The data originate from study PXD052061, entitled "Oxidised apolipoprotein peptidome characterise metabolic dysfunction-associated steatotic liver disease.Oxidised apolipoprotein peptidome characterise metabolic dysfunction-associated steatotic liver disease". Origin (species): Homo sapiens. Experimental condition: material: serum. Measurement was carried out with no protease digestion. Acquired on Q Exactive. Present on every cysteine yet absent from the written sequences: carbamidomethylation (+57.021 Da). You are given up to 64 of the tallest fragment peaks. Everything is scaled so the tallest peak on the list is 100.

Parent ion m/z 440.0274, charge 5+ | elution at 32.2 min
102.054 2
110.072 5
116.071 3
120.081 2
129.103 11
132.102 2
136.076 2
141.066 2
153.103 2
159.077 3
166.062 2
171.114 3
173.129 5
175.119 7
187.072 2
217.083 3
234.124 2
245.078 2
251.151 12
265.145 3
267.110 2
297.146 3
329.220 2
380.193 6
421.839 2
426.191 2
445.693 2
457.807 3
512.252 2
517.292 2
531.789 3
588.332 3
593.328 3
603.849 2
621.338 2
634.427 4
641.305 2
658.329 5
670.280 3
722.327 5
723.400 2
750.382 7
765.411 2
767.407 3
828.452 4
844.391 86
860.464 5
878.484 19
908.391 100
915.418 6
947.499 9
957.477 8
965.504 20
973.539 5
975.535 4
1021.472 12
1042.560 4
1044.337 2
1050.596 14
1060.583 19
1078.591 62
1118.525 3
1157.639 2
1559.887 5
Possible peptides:
- LHELQEKLSPLGEEM(ox)RDR (prob. 99%)
Calculated monoisotopic mass: 2195.1005 Da; Intensity explained: 77%; Cleavages seen: 12 of 17; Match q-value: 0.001; Protein: Apolipoprotein A-I (APOA1, P02647); Observed mass: 2195.101 Da; Order not fixed by the main ion series: L1-H2, L4-Q5, L8-S9, M15-D17
Annotation: {"908.391": "y_7", "844.391": "y_7-CH4SO", "1078.591": "b_9", "878.484": "b_7", "1060.583": "b_9-H2O", "1050.596": "a_9", "1021.472": "y_8", "251.151": "b_2", "957.477": "y_8-CH4SO", "175.119": "y_1", "750.382": "b_6", "380.193": "b_3", "658.329": "y_5-CH4SO", "722.327": "y_5", "973.539": "b_8-H2O", "110.072": "Imm-H", "860.464": "b_7-H2O", "588.332": "b_10++", "1118.525": "y_9", "297.146": "y_4++", "171.114": "int LG", "265.145": "y_4-CH4SO++", "159.077": "int GE-CO", "621.338": "b_5", "1157.639": "b_10-H2O", "187.072": "int GE", "445.693": "y_7-H2O++", "426.191": "y_6++", "329.220": "int KLS", "102.054": "Imm-E", "267.110": "int HE"}